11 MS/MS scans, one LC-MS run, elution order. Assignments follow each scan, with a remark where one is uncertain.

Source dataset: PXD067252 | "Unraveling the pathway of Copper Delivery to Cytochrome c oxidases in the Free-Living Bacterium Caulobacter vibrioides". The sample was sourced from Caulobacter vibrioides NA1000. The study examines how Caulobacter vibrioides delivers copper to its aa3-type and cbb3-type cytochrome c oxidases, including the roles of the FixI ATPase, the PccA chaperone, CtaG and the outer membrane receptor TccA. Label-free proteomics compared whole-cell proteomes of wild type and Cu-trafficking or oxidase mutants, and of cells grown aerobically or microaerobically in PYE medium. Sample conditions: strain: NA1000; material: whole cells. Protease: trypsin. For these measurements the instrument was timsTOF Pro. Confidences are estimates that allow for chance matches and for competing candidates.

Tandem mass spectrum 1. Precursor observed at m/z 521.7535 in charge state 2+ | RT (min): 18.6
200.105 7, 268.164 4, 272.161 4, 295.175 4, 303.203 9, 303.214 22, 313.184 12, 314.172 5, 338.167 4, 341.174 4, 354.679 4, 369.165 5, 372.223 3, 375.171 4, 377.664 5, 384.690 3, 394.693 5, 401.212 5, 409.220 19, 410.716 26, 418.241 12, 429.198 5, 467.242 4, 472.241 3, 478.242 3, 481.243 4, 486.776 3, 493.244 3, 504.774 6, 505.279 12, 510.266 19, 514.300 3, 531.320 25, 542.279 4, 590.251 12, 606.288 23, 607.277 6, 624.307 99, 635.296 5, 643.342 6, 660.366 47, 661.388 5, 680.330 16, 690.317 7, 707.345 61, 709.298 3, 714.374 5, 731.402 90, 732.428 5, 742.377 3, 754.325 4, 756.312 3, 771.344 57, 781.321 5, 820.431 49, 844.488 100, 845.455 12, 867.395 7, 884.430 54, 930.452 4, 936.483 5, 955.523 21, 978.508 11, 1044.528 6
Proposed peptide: SALM(ox)NTYAR (99%)
Precursor error: +1.1 ppm; Protein match: Acetylornithine aminotransferase 1 (argD1, Q9AAL3)
Peak annotations: y3 (409.220), y4 (510.266), y5 (624.307), y6 (771.344), y7 (884.430), y8++ (478.242), b3 (272.161), y4-NH3 (493.244), y5-NH3 (607.277), y6-CH4SO (707.345), y6-NH3 (754.325), y6-NH3++ (377.664), y7-CH4SO (820.431), y7-NH3 (867.395), int(LM(ox)N) (375.171)
Likely interfering peptide: AQLAEIDKR (2+), giving b2 (200.105), y2 (303.214), b3 (313.184), y3 (418.241), y5 (660.366), y6 (731.402), y7 (844.488)

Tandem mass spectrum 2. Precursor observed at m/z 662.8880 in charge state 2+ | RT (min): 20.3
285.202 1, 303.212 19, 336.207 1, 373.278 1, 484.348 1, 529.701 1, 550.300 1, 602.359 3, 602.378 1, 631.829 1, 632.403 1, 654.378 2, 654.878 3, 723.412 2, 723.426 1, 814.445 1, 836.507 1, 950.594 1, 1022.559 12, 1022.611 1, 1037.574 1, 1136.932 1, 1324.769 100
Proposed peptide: LIQRPDLADKR (90%)
Precursor error: -0.6 ppm; Protein match: HEAT repeat domain-containing protein (CCNA_02636, A0A0H3CB19)
Peak annotations: y2 (303.212), y5 (602.359), y7 (814.445), b6 (723.412), b7 (836.507), b9 (1022.559), y2-H2O (285.202), p-NH3++ (654.378), p (1324.769), p-NH3++ isotope (654.878)

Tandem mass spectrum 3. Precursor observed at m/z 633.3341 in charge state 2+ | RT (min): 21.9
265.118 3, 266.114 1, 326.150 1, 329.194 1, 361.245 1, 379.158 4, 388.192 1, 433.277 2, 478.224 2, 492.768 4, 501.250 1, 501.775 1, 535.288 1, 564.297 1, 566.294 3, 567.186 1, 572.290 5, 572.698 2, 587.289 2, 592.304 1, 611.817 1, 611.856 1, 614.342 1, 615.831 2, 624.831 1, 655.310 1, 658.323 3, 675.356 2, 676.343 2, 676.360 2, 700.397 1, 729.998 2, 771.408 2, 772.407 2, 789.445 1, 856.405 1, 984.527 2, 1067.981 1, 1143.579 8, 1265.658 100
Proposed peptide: TYNVLASEGRR (90%)
Precursor error: +1.0 ppm; Protein match: Mth938-like membrane protein (CCNA_02068, A0A0H3C8W3)
Peak annotations: y6 (675.356), b2 (265.118), b3 (379.158), b4 (478.224), y5-NH3 (587.289), y6-NH3 (658.323), y7-NH3 (771.408), y9-NH3 (984.527), y9-NH3++ (492.768), p-NH3++ (624.831), p (1265.658)

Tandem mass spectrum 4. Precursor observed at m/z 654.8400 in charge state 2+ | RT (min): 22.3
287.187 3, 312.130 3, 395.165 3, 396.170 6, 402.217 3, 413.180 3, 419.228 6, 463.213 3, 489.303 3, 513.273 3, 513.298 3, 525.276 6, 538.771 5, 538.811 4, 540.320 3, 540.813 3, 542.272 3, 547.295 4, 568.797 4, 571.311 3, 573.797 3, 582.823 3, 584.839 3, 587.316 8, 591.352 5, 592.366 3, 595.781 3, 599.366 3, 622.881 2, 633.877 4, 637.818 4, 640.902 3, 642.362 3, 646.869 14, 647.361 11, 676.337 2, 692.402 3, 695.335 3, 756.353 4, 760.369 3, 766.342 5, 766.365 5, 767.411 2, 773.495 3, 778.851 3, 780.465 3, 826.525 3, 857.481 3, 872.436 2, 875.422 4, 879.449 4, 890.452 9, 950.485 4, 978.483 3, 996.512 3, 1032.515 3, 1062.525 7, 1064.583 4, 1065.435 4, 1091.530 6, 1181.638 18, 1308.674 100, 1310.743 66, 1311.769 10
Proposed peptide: RSALYMPASNAK (90%)
Precursor error: -0.1 ppm; Protein match: Citrate lyase beta chain/citryl-CoA lyase subunit (CCNA_03774, A0A0H3CCF9)
Peak annotations: y4 (419.228), y6 (587.316), b8 (890.452), b10 (1091.530), b8-H2O (872.436), a3 (287.187), p (1308.674)

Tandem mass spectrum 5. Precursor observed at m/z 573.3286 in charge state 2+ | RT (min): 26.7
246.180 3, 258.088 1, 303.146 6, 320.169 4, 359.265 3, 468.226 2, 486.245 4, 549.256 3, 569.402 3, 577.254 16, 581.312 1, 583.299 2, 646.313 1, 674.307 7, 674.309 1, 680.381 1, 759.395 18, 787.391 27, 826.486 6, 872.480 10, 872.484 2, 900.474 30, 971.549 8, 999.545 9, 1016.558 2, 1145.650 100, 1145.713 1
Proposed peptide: YRPC(cam)PLLVK (99%)
Precursor error: -0.0 ppm; Protein match: 3-hydroxybutyryl-CoA dehydrogenase (CCNA_00752, A0A0H3C7Q1)
Peak annotations: y2 (246.180), y3 (359.265), y5 (569.402), y7 (826.486), b2 (320.169), b4 (577.254), b5 (674.309), b6 (787.391), b7 (900.474), b8 (999.545), b2-NH3 (303.146), a4 (549.256), a5 (646.313), a6 (759.395), a7 (872.480), a8 (971.549), p (1145.650), int(PC(cam)PL) (468.226), int(PC(cam)PLL) (581.312), int(PC(cam)PLLV) (680.381)

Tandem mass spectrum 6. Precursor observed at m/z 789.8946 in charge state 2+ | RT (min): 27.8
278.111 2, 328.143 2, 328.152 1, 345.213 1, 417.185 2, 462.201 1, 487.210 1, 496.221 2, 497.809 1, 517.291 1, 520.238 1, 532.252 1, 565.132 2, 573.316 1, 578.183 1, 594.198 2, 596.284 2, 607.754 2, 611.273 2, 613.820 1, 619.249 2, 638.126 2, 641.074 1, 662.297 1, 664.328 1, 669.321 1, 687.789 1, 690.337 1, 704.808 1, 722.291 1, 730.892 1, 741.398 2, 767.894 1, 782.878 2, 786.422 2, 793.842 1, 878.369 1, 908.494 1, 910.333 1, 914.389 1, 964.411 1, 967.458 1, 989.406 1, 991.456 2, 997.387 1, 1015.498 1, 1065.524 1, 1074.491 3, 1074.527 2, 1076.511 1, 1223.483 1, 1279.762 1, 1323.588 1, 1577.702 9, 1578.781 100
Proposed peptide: REMSDATSIAAGELK (90%)
Precursor error: +1.7 ppm; Protein match: SIMPL family protein (CCNA_02378, A0A0H3CAI1)
Peak annotations: y5 (517.291), b3 (417.185), b5 (619.249), b8 (878.369), b9 (991.456), b9++ (496.221)

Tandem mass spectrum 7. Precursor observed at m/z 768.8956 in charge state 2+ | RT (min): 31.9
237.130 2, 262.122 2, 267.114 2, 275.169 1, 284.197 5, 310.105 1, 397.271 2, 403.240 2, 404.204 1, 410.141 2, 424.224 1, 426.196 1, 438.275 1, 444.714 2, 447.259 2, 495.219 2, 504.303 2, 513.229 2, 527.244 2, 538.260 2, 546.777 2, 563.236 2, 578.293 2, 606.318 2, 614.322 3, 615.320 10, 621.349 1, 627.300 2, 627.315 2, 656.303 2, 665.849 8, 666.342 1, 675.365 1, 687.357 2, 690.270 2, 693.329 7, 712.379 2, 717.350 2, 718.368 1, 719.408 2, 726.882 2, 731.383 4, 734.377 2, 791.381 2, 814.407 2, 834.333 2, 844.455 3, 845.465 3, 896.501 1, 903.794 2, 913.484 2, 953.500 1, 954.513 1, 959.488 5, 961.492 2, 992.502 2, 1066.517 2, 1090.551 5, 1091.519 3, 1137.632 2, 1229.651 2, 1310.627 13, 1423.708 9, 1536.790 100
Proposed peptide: ILGYMDIGRNEGAK (99%)
Precursor error: +0.0 ppm; Protein match: Aldehyde dehydrogenase (CCNA_03695, A0A0H3CCV8)
Peak annotations: y3 (275.169), y7 (731.383), y8 (844.455), y9 (959.488), y10 (1090.551), y11++ (627.300), y12 (1310.627), y13 (1423.708), b3 (284.197), b4 (447.259), b5 (578.293), b6 (693.329), p (1536.790), y8 isotope (845.465)

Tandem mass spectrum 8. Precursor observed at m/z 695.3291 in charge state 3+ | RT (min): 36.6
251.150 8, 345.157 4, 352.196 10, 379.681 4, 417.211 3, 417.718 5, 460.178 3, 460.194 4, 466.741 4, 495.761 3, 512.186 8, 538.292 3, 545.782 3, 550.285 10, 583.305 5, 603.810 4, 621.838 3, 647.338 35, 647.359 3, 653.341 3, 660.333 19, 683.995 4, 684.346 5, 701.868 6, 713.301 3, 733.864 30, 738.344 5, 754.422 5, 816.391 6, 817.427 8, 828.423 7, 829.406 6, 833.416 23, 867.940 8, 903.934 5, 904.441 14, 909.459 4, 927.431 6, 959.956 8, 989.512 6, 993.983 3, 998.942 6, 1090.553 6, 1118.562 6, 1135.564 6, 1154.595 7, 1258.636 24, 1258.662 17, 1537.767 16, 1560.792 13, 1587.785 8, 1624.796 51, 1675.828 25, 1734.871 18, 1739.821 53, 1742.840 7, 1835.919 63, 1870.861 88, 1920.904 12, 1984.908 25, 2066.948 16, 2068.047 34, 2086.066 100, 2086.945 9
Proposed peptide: VNMDSAFNMTRPVIEGM(ox)R (85%) / VNMDSAFNM(ox)TRPVIEGMR (5%)
Precursor error: +0.3 ppm; Protein match: Acetoacetyl-CoA reductase (CCNA_00545, A0A0H3C629)
Peak annotations for the leading candidate: y7 (817.427), y11++ (660.333), y12++ (733.864), y13 (1537.767), y14 (1624.796), y15 (1739.821), y16 (1870.861), y17 (1984.908), b3 (345.157), y12-CH4SO++ (701.868), y14-CH4SO (1560.792), y15-CH4SO (1675.828), y16-NH3++ (927.431), y17-CH4SO (1920.904)
Likely interfering peptide: IHTFTIDPATGVWPTHHR (3+), giving b2 (251.150), b3 (352.196), y4 (550.285), y5 (647.338), b7 (828.423), y6 (833.416), y8 (989.512), y9 (1090.553), y15 (1734.871), y16 (1835.919)

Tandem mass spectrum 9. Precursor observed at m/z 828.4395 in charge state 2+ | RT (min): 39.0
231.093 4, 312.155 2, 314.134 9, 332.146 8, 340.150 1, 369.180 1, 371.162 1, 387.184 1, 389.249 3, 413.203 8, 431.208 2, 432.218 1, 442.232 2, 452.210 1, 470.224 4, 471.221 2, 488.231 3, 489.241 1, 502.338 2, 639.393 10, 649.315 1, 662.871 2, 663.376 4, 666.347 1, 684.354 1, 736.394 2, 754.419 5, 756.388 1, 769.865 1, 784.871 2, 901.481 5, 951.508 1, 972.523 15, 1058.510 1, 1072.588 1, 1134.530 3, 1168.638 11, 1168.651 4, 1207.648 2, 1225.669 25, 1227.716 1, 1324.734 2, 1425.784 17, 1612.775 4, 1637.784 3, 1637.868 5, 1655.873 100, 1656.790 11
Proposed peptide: TETVGPVAFDHLLTR (80%) / TETVGPVAFDHLITR (20%)
Peak annotations for the leading candidate: y3 (389.249), y4 (502.338), y5 (639.393), y6 (754.419), y7 (901.481), y8 (972.523), y10 (1168.651), y11 (1225.669), y12 (1324.734), y12++ (662.871), y13 (1425.784), b3 (332.146), b4 (431.208), b5 (488.231), b7 (684.354), y11-H2O (1207.648), b3-H2O (314.134), b4-H2O (413.203), b5-H2O (470.224), b7-H2O (666.347), p (1655.873), int(ETVG) (387.184)

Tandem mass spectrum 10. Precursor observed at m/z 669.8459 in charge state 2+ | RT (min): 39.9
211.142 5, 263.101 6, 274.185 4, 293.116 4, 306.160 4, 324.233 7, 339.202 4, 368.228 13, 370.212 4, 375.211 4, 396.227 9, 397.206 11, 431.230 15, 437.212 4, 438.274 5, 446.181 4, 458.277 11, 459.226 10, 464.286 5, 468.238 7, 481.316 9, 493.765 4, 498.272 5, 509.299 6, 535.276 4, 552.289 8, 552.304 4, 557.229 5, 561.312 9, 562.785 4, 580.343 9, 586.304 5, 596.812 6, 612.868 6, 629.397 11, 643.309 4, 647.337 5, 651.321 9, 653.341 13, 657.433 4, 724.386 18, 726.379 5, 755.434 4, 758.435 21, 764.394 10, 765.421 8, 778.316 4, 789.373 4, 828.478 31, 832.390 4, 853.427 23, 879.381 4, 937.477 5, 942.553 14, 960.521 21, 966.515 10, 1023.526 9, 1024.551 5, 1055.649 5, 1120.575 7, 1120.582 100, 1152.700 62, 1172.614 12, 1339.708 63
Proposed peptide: FAPGIEATFVMR (99%)
Precursor error: -2.2 ppm; Protein match: L-lysine 6-oxidase (CCNA_00591, A0A0H3C436)
Peak annotations: y2 (306.160), y4 (552.289), y5 (653.341), y6 (724.386), y7 (853.427), y8 (966.515), y9 (1023.526), y10 (1120.582), y4-NH3 (535.276), int(APGI) (339.202), int(PGIE) (397.206)
Likely interfering peptide: GGAPLLAEAAIGAVK (2+), giving b5 (396.227), b7 (580.343), y7 (629.397), y11 (1055.649), y12 (1152.700)

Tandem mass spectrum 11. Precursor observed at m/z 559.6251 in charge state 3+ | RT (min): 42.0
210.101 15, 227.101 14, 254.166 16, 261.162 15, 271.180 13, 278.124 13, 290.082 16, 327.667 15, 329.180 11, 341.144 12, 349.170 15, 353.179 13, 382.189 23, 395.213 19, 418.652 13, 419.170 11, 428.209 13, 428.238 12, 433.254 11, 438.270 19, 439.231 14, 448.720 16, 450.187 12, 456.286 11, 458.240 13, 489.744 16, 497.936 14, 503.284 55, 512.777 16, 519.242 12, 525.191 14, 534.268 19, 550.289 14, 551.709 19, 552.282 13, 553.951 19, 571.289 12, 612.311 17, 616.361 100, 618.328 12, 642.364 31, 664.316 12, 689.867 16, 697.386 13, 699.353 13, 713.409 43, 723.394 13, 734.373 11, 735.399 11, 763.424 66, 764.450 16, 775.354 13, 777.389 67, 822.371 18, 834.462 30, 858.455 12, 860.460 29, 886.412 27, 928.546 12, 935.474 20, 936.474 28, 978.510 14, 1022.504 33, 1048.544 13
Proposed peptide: QSPLWSGSAFIEGGLK (90%)
Precursor error: -2.1 ppm; Protein match: Peptidase, M16 family (CCNA_02721, A0A0H3CCX1)
Peak annotations: y5 (503.284), y6 (616.361), y7 (763.424), y8 (834.462), y10 (978.510), b5 (612.311), b6 (699.353), y11-NH3 (1048.544), p-NH3+++ (553.951)